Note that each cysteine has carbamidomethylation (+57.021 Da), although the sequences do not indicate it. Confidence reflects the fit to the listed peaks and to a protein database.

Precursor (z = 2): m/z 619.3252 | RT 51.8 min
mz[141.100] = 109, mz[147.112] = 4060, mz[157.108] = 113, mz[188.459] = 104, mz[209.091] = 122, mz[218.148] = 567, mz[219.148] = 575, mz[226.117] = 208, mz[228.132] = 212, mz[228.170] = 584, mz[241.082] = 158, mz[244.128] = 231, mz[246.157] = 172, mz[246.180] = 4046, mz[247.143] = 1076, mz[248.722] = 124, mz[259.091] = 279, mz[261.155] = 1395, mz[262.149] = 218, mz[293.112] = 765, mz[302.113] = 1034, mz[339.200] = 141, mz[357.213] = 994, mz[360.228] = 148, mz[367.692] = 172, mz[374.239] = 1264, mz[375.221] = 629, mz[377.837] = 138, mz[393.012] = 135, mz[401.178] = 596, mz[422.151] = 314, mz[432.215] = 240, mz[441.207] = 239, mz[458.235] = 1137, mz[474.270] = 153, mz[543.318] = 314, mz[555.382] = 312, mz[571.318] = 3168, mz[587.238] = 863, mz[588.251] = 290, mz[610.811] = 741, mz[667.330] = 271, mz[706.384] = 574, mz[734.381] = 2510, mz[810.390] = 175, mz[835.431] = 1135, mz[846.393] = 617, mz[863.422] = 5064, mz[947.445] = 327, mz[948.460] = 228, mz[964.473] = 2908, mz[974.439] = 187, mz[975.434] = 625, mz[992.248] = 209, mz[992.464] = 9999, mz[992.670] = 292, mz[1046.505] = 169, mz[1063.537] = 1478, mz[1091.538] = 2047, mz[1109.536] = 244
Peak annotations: 147.11 = y1 +K, 246.18 = y2 +V, 375.22 = y3 +E, 667.33 = y5 +YE, 458.24 = b4, 571.32 = b5 +I, 734.38 = b6 +Y, 367.69 = b6^2, 863.42 = b7 +E, 432.22 = b7^2, 992.46 = b8 +E, 1091.54 = b9 +V, 228.17 = y2-H2O, 357.21 = y3-H2O, 441.21 = b4-NH3, 846.39 = b7-NH3, 975.43 = b8-NH3, 706.38 = a6, 835.43 = a7, 964.47 = a8, 1063.54 = a9, 610.81 = precursor-NH3^2, 241.08 = int. EE-H2O, 259.09 = int. EE, 293.11 = int. YE, 422.15 = int. YEE
Shortlist:
1) RATEIYEEVK (confident)
Modifications: none
Formula: C54H88N14O19
Theoretical neutral mass: 1236.6350 Da
Precursor error: +0.7 ppm
Matched intensity: 78%
Bonds covered: 6 of 9
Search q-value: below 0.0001
Protein's organism: Bdellovibrio bacteriovorus
Neutral mass: 1236.636 Da
Order not fixed by the main ion series: R1-E4

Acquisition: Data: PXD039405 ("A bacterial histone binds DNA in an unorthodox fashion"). Experimental condition: organism: Bdellovibrio bacteriovorus; material: cells; extract: whole cell extract; method: Q Exactive, HCD, 120 min gradient. Protease for the digest: trypsin. The data were collected using HCD fragmentation.